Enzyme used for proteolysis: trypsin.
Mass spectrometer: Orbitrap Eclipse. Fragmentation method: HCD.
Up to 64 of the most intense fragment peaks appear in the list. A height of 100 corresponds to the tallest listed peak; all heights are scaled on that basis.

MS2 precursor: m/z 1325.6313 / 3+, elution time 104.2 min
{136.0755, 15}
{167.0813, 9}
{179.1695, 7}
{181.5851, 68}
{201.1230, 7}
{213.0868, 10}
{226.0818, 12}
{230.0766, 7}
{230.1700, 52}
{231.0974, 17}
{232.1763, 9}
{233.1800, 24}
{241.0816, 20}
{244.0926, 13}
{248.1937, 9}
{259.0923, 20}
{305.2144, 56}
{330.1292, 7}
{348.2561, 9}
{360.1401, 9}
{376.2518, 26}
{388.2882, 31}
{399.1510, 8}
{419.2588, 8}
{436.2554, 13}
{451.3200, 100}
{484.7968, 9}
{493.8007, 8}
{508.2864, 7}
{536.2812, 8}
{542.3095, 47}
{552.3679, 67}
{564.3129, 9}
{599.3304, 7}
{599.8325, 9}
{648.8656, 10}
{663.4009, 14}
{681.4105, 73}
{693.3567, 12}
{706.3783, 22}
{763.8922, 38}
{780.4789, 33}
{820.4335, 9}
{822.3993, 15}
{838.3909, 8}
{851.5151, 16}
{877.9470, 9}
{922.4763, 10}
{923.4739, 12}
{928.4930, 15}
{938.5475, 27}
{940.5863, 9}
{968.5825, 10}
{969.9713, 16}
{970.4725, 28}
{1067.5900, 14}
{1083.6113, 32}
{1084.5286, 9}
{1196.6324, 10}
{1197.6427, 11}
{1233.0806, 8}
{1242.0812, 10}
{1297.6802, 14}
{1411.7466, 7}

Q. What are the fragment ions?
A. 451.3200 y1; 552.3679 y2; 681.4105 y3; 780.4789 y4; 851.5151 y5; 938.5475 y6; 1067.5900 y7; 1196.6324 y8; 1297.6802 y9; 376.2518 b1; 536.2812 b2; 968.5825 b3; 484.7968 b3++; 663.4009 y3-H2O; 348.2561 a1; 508.2864 a2; 940.5863 a3; 330.1292 int(VDD); 360.1401 int(TEE); 305.2144 whole tag; 1197.6427 y8 isotope

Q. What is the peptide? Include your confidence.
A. [TMTpro]-AC[Carbamidomethyl]K[TMTpro]NNVDDLDS[Phospho]DVEEADVTEESAVETK[TMTpro]
Est. probability: 98%

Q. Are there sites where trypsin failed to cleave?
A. Count: 1. Location: after K3.

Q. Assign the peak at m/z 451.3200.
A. The ion y1 gives the peak at m/z 451.3200; it corresponds to the last residue (K), charge 1+.

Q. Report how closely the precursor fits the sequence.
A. Theoretical m/z 1325.6342; mass error -2.2 ppm.